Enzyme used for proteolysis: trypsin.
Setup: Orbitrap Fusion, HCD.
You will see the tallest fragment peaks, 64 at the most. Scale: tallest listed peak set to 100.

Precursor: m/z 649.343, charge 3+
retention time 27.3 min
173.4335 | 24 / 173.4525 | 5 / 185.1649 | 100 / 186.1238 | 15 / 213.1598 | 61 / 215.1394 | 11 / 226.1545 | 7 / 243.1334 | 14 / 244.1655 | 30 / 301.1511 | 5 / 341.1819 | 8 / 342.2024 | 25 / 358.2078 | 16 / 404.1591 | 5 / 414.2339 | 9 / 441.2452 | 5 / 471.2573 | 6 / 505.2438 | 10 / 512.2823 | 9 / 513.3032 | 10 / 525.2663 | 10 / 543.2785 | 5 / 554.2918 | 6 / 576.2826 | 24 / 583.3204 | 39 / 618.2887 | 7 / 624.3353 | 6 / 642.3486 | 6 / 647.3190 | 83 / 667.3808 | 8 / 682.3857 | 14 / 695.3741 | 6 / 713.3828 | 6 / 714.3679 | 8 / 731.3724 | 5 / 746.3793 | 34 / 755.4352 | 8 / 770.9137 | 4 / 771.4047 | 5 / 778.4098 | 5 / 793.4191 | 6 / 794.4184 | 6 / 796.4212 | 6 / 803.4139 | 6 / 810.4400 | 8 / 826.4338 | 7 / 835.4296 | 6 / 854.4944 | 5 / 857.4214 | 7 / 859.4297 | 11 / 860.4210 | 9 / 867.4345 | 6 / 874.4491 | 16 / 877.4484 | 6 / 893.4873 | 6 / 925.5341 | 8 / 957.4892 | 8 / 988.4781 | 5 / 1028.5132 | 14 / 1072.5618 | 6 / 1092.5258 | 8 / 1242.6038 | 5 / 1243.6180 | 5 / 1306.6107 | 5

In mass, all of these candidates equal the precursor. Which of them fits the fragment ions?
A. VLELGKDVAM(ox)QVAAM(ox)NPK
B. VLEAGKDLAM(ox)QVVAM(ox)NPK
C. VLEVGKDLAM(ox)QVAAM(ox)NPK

Option A, VLELGKDVAM(ox)QVAAM(ox)NPK.

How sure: very high
Labelled peaks: a2+ 185.16; y6+ 647.32; b2+ 213.16; y6-CH4SO+ 583.32; y7+ 746.38; y2+ 244.17; b3+ 342.20; y5+ 576.28; y8+ 874.45; y3+ 358.21; int GK 186.12; int LE 243.13; y10-CH4SO+ 1028.51; y7-CH4SO+ 682.39; int LE-CO 215.14; y4+ 505.24; y5-CH4SO+ 512.28; int LGKD 414.23; y3-NH3+ 341.18; b9+ 925.53; y10+ 1092.53; b7+ 755.44; y8-NH3+ 857.42; y2-H2O+ 226.15; y16-CH4SO++ 835.43; y16++ 867.43; b10+ 1072.56; y4-CH4SO+ 441.25; y12+ 1306.61; int AAM(ox)N 404.16; int GKD 301.15; b8+ 854.49